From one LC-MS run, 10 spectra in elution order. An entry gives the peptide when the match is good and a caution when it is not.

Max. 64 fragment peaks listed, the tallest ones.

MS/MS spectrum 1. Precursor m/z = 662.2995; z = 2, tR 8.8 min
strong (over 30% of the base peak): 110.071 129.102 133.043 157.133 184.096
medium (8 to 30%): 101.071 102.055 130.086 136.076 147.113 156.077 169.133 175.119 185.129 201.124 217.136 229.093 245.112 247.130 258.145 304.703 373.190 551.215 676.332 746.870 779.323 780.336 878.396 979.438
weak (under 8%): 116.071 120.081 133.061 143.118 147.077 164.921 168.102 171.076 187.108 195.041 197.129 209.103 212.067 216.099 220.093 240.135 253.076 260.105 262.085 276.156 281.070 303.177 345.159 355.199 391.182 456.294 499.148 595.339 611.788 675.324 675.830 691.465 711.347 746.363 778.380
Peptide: no reliable match

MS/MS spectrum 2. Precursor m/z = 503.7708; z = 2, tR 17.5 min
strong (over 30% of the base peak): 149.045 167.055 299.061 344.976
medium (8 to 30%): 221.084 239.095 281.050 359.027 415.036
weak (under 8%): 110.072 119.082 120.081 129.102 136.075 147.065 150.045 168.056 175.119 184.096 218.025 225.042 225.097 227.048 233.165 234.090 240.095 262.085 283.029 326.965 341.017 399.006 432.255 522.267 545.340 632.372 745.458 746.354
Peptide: TC[Carbamidomethyl]ISLAVSR (confidence 0.85); none of these (confidence 0.15)
PTMs: carbamidomethylation on C2
Monoisotopic mass: 1005.5277 Da
Explained intensity: 6%
Residues the ladder does not order: T1-C2, A6-S8
Peak labels:
175.119  y1
432.255  y4
545.340  y5
632.372  y6
745.458  y7
262.085  b2
234.090  a2

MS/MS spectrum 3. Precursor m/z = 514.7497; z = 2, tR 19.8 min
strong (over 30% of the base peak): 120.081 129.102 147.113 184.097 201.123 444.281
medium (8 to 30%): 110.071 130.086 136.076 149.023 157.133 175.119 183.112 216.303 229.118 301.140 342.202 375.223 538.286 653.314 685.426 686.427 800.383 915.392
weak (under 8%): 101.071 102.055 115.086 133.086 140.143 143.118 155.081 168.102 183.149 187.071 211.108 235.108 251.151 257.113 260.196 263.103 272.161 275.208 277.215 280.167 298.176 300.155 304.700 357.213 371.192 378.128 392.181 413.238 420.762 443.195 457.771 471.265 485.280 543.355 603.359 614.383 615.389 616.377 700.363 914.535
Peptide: LDFDYK[Succinyl]K (confidence 0.98)
PTMs: succinylation on K6
Monoisotopic mass: 1027.4862 Da
Explained intensity: 39%
Residues the ladder does not order: L1-D2
Peak labels:
147.113  y1
375.223  y2
538.286  y3
653.314  y4
800.383  y5
229.118  b2
129.102  y1-H2O
130.086  y1-NH3
357.213  y2-H2O
392.181  y5-NH3^2
211.108  b2-H2O
201.123  a2
378.128  internal DFD
120.081  immonium F
136.076  immonium Y

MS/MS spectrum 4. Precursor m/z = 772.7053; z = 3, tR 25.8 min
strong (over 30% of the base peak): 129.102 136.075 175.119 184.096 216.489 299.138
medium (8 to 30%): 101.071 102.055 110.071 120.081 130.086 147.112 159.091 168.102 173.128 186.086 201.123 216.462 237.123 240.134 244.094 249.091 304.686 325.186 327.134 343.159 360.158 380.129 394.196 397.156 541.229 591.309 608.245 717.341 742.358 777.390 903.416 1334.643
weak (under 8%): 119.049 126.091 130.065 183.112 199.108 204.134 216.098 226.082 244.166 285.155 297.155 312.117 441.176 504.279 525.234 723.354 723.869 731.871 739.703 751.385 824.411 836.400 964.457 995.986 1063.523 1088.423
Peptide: YYNEVGQKPTMK[Succinyl]WSTIDR (confidence 0.95)
PTMs: succinylation on K12
Monoisotopic mass: 2315.0892 Da
Explained intensity: 36%
Residues the ladder does not order: E4-V5, G6-Q7, P9-K12, T15-D17
Peak labels:
175.119  y1
504.279  y4
591.309  y5
777.390  y6
1334.643  y10
731.871  y11^2
824.411  y13^2
327.134  b2
441.176  b3
723.354  y11-NH3^2
964.457  b8-H2O
299.138  a2
285.155  internal VGQ
343.159  internal NEV
101.071  immonium Q
102.055  immonium E
136.075  immonium Y
159.091  immonium W

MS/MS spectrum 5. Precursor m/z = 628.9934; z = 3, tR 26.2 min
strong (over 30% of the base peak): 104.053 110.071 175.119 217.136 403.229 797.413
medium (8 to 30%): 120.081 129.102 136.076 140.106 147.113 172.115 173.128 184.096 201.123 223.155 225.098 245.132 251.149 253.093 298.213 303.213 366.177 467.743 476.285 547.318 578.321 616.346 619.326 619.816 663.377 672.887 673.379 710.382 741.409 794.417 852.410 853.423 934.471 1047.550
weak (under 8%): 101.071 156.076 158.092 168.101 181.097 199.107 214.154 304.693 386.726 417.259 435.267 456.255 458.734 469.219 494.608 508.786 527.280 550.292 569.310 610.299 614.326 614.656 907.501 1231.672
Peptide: unknown

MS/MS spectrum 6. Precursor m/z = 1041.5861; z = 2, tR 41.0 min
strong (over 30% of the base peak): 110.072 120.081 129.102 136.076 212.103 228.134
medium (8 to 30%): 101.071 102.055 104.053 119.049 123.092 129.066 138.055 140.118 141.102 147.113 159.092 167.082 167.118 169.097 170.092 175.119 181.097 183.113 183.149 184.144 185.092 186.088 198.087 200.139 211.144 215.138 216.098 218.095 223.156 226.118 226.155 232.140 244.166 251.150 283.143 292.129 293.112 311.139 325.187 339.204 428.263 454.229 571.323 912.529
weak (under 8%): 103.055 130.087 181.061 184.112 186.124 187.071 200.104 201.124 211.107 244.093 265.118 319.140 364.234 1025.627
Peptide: none found

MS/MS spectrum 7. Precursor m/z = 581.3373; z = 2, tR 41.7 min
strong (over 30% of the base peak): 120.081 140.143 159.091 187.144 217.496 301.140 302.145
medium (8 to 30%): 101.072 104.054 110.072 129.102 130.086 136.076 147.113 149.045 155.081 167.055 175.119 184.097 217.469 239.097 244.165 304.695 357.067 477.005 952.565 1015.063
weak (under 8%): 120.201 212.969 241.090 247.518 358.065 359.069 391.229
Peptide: no confident match

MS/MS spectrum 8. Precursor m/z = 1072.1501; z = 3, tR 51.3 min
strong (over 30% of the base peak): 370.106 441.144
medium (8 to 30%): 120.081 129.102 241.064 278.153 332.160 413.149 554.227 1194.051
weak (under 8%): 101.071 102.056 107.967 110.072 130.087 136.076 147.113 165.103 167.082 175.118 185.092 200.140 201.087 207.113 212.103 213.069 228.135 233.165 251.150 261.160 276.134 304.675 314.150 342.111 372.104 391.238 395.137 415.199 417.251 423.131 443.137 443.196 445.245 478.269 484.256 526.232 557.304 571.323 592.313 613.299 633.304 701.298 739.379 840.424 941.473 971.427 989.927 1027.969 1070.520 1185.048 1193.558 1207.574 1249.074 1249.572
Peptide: no reliable match

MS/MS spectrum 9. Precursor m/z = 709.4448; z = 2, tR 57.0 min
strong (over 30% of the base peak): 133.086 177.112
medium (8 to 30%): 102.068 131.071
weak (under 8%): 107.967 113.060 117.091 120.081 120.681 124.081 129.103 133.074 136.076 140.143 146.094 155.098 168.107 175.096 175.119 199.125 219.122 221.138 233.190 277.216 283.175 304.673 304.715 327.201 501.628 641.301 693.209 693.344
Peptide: none found

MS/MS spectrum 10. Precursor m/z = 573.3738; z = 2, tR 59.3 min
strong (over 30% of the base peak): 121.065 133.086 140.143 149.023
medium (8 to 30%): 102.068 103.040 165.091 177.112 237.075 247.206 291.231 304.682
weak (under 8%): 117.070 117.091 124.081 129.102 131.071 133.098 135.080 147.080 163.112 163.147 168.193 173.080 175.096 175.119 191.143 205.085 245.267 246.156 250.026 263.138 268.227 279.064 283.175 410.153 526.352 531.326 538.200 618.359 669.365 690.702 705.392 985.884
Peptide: unidentified

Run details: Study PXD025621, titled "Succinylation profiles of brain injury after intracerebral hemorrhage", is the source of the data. Sample source (organism): Mus musculus. Enzymatic digestion was performed using trypsin. Note that the data were acquired on Q Exactive HF with HCD fragmentation.